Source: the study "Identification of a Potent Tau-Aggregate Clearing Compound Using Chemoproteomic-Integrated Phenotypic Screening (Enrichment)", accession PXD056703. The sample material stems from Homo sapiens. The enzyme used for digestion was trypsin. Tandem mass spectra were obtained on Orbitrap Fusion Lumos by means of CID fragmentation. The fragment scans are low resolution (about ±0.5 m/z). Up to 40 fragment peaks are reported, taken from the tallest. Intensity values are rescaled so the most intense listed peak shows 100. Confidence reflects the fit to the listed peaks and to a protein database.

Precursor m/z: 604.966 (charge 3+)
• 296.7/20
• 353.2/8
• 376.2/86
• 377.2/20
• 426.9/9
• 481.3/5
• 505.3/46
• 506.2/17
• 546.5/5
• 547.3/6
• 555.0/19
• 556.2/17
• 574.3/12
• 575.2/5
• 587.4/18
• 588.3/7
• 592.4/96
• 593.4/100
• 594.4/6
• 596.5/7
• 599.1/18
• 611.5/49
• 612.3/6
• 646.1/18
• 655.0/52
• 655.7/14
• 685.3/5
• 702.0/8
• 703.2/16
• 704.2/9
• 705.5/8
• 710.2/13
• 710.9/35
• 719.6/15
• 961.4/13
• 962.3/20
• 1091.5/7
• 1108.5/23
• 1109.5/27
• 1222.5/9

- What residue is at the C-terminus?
  Lysine (K).

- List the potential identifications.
  WNTDSVEEFLSEK[+229.1629] (very strong, 99%)

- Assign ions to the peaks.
  592.4 → y3
376.2 → y1
655.0 → b11^2+
611.5 → b10^2+
505.3 → y2
1108.5 → b9
296.7 → y3^2+
377.2 → y1 M+1
555.0 → b9^2+
599.1 → precursor-18^3+
506.2 → y2 M+1
703.2 → b6
719.6 → b12^2+
710.2 → b12-18^2+
961.4 → b8
574.3 → y3-18
426.9 → y5^2+
704.2 → b6 M+1
353.2 → y4^2+
596.5 → y8-18^2+
1091.5 → b9-17
481.3 → b8^2+
685.3 → b6-18

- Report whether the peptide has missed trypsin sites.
  Zero.